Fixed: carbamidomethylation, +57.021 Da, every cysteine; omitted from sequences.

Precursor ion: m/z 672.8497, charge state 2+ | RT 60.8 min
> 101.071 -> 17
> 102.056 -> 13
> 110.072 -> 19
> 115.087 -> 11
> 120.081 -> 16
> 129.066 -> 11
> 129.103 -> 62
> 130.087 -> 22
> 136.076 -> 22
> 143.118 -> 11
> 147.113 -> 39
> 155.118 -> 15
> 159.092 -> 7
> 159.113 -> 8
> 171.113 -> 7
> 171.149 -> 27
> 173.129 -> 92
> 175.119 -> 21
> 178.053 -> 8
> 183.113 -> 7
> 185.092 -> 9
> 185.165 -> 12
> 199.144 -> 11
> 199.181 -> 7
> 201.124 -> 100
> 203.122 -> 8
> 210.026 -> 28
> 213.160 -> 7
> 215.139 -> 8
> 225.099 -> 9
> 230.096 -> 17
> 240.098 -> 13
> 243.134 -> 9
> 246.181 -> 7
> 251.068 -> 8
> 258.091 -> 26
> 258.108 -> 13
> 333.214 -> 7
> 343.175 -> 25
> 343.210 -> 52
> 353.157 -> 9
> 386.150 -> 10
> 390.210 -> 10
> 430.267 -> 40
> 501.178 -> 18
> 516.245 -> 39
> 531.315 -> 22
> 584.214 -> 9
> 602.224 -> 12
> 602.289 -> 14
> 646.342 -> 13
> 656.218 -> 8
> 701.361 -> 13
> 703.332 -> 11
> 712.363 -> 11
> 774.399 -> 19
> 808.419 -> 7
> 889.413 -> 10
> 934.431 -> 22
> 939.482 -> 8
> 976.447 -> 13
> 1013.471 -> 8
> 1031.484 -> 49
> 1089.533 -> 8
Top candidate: SLIPCQDTPSVK - high, 95%
Modified residues: only the fixed ones; Formula: C57H97N15O20S; Precursor error: +6.9 ppm; Share of listed intensity explained: 55%; Bonds covered: 10 of 11; Order not shown by the fragments: S1-L2
Identified fragments:
b2+: 201.12
a2+: 173.13
y1-H2O+: 129.10
y9+: 1031.48
y4+: 430.27
y1+: 147.11
y9++: 516.25
internal-PC: 258.09
y8+: 934.43
y5+: 531.32
y1-NH3+: 130.09
y7+: 774.40
internal-PCQD: 501.18
imm(Q): 101.07
internal-PC-CO: 230.10
y6+: 646.34
internal-PCQDT: 602.22
internal-PCQ: 386.15
internal-PS: 185.09
y9-H2O+: 1013.47
b2-H2O+: 183.11
y3+: 333.21
y2+: 246.18

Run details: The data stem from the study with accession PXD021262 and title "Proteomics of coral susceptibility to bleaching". Proteolysis: trypsin. Spectra were acquired by HCD fragmentation; the instrument was Q Exactive.